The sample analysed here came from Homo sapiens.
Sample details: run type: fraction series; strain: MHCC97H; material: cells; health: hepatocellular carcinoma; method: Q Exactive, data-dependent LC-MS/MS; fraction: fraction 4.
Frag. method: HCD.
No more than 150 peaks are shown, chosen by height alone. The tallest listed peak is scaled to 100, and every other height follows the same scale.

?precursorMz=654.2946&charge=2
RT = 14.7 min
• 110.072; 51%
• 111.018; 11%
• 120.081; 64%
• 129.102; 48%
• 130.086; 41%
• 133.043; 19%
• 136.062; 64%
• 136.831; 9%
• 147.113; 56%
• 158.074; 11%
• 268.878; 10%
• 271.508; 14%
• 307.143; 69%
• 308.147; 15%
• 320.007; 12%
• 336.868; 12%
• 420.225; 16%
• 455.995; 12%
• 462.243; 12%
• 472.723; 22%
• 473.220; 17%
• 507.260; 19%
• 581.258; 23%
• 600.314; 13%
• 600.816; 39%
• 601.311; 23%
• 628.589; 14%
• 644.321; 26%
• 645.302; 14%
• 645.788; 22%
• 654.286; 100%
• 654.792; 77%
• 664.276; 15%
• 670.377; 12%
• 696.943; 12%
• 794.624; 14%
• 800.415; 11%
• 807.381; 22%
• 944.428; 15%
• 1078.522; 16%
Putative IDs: {"FSEHYHSLC(+57.02)K": 0.99}
Molecular formula: C58H82N16O17S; Intensity explained: 50%; From protein: DNA mismatch repair protein Msh3 (MSH3, P20585); Position in protein: 814-823; Precursor neutral mass: 1306.575 Da; Residues the ladder does not order: F1-E3
Interpreted peaks:
- 110.072: imm H
- 120.081: imm F
- 129.102: y1-H2O
- 130.086: y1-NH3
- 133.043: imm C(cam)
- 147.113: y1
- 307.143: y2
- 308.147: y2 M+1
- 420.225: y3
- 472.723: y7^2
- 473.220: y7^2 M+1
- 507.260: y4
- 644.321: y5
- 645.788: p-NH3^2
- 664.276: b5
- 807.381: y6
- 944.428: y7